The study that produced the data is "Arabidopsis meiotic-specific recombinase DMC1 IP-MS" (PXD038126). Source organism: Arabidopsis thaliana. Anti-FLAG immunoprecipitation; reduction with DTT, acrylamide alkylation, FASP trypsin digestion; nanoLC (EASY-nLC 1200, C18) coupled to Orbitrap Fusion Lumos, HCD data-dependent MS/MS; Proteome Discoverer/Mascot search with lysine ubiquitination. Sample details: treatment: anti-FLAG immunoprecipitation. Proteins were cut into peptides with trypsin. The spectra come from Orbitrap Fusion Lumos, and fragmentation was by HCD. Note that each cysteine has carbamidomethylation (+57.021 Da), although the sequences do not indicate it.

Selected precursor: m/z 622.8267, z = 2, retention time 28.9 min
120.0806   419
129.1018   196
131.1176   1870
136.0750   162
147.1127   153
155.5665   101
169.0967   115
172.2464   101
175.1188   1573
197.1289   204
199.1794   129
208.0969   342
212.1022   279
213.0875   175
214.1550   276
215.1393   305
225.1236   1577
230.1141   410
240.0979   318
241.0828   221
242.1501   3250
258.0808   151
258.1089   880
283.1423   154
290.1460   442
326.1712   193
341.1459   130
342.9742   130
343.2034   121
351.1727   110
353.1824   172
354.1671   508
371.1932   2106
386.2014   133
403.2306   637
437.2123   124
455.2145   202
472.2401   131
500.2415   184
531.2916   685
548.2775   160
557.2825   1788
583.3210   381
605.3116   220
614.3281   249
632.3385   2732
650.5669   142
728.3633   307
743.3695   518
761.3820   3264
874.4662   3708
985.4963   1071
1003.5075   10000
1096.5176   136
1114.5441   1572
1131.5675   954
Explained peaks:
* 175.12 = y1
* 212.10 = int(TQ-18)
* 214.16 = a2
* 225.12 = b2-17
* 230.11 = int(TQ)
* 240.10 = int(QE-18)
* 242.15 = b2
* 258.11 = int(QE)
* 290.15 = y2
* 353.18 = b3-18
* 354.17 = b3-17
* 371.19 = b3
* 386.20 = y3-17
* 403.23 = y3
* 472.24 = int(LETQ)
* 531.29 = y4
* 557.28 = y9-18^2
* 614.33 = y5-18
* 632.34 = y5
* 743.37 = y6-18
* 761.38 = y6
* 874.47 = y7
* 985.50 = y8-18
* 1003.51 = y8
* 1114.54 = y9-17
* 1131.57 = y9
Likeliest peptide: IQELETQLDR
Probability: 99%
Mods: none
Precursor mass error: -1.6 ppm
Cleavages seen: 9 of 9
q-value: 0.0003
Order not shown by the fragments: none